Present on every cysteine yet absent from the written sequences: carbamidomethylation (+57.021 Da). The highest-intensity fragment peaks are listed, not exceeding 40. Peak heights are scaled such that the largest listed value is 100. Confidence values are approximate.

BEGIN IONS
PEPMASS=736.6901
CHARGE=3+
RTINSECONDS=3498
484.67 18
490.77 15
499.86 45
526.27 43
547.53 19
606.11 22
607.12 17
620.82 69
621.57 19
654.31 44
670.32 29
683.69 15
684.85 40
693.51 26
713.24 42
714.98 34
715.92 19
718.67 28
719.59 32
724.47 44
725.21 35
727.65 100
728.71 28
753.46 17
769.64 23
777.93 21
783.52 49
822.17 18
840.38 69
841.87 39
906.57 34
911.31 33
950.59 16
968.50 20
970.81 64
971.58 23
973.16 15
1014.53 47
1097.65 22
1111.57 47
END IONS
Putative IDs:
* HYQQLLQSLEQGEQEESR[+6.0201] (confidence 0.99)
Elemental formula: C86[13C]6H144N28O35 | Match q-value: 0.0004 | Source protein: Plectin (Plec, Q9QXS1)
Fragment assignments: 484.67 -> y8++, 499.86 -> b8++, 526.27 -> y4, 547.53 -> b9-H2O++, 606.11 -> y10++, 620.82 -> b10++, 654.31 -> y5, 670.32 -> b5, 684.85 -> b11++, 713.24 -> y12++ or b12++, 777.93 -> b13++, 783.52 -> b6 or y6, 840.38 -> y7, 841.87 -> b14++, 906.57 -> b15++, 968.50 -> y8, 970.81 -> b16++, 1014.53 -> b17++, 1111.57 -> b9

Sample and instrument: Sample: Mus musculus. Recorded for this sample: strain: TtT/GF; material: cultured cells; silac mix: vehicle (light) and TGFβ (heavy); fraction: fraction 4. Proteins were subjected to digestion with trypsin. Mass spectrometer: LTQ Orbitrap. Fragments were measured at unit resolution, so match them within 0.5 m/z.